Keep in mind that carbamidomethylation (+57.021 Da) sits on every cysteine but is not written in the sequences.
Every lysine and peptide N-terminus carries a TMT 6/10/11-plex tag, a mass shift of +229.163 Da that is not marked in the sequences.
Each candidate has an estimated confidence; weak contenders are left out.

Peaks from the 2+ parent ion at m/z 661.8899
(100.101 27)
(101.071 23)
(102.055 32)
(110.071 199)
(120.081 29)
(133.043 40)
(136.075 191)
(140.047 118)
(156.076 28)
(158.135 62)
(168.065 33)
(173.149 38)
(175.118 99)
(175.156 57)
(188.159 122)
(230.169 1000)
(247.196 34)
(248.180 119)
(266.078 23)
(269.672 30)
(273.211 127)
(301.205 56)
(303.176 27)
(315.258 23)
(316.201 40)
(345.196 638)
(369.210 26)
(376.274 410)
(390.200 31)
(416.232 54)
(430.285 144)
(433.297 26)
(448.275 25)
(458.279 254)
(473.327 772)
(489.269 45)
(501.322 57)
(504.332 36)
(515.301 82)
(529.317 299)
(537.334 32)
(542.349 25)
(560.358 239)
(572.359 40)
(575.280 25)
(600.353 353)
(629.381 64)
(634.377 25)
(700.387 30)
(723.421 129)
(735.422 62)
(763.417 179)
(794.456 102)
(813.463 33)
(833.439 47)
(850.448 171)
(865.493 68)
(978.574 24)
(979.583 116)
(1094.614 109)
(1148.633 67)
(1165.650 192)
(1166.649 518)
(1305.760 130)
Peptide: DLAAYSPK - 99%
Monoisotopic mass: 1321.7647 Da
Precursor error: +0.4 ppm
Matched intensity: 62%
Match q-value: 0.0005
Protein: Gamma-glutamyltransferase (NEMVEDRAFT_v1g112072, A7SBB1)
Taxon: Nematostella vectensis
Precursor neutral mass: 1321.765 Da
Order not fixed by the main ion series: none
Fragment assignments: immonium Y 136.075, intact tag 230.169, b1+ 345.196, y1+ 376.274, a2+ 430.285, b2+ 458.279, y2+ 473.327, a3+ 501.322, b3+ 529.317, y3-H2O+ 542.349, y3+ 560.358, a4+ 572.359, b4+ 600.353, y4+ 723.421, a5+ 735.422, b5+ 763.417, y5+ 794.456, b6+ 850.448, y6+ 865.493, y7+ 978.574

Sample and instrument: Species: Nematostella vectensis. Recorded for this sample: material: decellularized mesoglea (extracellular matrix). Peptides were produced with trypsin as the protease. Mass spectrometer: Q Exactive.